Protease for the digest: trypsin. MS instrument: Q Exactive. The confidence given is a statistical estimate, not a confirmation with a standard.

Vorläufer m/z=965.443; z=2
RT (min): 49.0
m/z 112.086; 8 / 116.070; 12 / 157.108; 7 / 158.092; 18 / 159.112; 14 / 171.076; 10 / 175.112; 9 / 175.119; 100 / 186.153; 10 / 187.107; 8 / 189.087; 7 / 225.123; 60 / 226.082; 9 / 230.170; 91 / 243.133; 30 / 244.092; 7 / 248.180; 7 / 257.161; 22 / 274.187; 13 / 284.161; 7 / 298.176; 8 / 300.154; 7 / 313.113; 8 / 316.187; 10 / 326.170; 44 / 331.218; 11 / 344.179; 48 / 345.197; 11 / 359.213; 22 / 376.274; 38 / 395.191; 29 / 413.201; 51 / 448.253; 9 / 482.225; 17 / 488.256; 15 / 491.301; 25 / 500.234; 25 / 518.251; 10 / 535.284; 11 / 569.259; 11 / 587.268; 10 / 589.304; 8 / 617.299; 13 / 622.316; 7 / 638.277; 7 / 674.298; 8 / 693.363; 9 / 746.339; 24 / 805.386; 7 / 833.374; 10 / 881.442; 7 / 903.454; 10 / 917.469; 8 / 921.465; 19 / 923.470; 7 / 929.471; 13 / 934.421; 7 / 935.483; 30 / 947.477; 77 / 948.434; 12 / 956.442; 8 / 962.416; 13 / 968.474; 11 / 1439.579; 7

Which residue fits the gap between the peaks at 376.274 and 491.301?
A gap of 115.027 fits aspartate (D), residue mass 115.027.

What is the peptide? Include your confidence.
(tmt)-EEEESESSTSDDK(tmt)
Confidence: 99%
Not ruled out: none

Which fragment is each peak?
- 376.274: y1
- 491.301: y2
- 693.363: y4
- 881.442: y6
- 968.474: y7
- 359.213: b1
- 488.256: b2
- 617.299: b3
- 746.339: b4
- 833.374: b5
- 962.416: b6
- 1439.579: b11
- 331.218: a1
- 589.304: a3
- 934.421: a6
- 956.442: parent-H2O^2+
- 230.170: cleaved tag

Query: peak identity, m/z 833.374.
m/z 833.374 = b5; the first 5 residues (EEEES), charge 1+.

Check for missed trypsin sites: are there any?
None.

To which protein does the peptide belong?
Transcription termination factor 4, mitochondrial (MTERF4, Q7Z6M4), residues 323 to 335.

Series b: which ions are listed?
b1, b2, b3, b4, b5, b6 and b11.